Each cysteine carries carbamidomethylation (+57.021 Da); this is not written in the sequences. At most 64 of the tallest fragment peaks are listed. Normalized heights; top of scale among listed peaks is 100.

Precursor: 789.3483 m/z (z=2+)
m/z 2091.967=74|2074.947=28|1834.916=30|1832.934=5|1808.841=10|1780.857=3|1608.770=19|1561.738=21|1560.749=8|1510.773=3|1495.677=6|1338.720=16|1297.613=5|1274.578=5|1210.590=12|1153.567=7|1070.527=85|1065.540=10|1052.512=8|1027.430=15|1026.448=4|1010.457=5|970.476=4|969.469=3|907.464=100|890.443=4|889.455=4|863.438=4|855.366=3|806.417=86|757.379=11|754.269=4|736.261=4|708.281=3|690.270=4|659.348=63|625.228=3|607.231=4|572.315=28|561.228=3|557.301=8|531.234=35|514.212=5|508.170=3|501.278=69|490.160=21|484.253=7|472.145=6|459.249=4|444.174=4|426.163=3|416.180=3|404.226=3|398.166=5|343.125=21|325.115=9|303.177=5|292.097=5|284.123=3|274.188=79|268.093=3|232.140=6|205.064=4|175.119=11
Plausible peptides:
1) ESSGM[Oxidation]YTFSAPTAGR (prob. 99%)
PTMs: oxidation on M5
Molecular formula: C66H100N18O25S
Calculated mass: 1576.6828 Da
Error: -0.5 ppm
Cleavages seen: 11 of 14
From protein: Transmembrane emp24 domain-containing protein 2 (LOC113502958, A0A7E5WIK2)
Residues: 79-93
Species: Trichoplusia ni
Marked peaks: y1 +R 175.119, y2 +G 232.140, y3 +A 303.177, y4 +T 404.226, y5 +P 501.278, y6 +A 572.315, y7 +S 659.348, y8 +F 806.417, y9 +T 907.464, y10 +Y 1070.527, y12 +GM[Oxidation] 1274.578, b5 508.170, y5-NH3 484.253, y9-H2O 889.455, y9-NH3 890.443, y10-H2O 1052.512, y11-CH4SO 1153.567, y12-CH4SO 1210.590, y13-CH4SO 1297.613, b4-H2O 343.125, b5-CH4SO 444.174, b5-H2O 490.160, b7-CH4SO 708.281, b7-H2O 754.269, internal GM[Oxidation] 205.064, internal SGM[Oxidation] 292.097

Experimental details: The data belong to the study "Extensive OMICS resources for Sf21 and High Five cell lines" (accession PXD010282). The study covers Spodoptera frugiperda and Trichoplusia ni. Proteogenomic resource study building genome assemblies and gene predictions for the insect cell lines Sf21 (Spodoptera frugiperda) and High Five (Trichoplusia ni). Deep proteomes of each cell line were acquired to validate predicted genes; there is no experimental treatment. The sample: strain: High Five; material: cells; extract: tryptic peptides, high pH reversed-phase prefractionated; method: MaxQuant Andromeda peak list, HCD FTMS. The peptides result from digestion with trypsin. These are deconvoluted peaks, so an ion of higher charge, the precursor included, can appear at its 1+ m/z.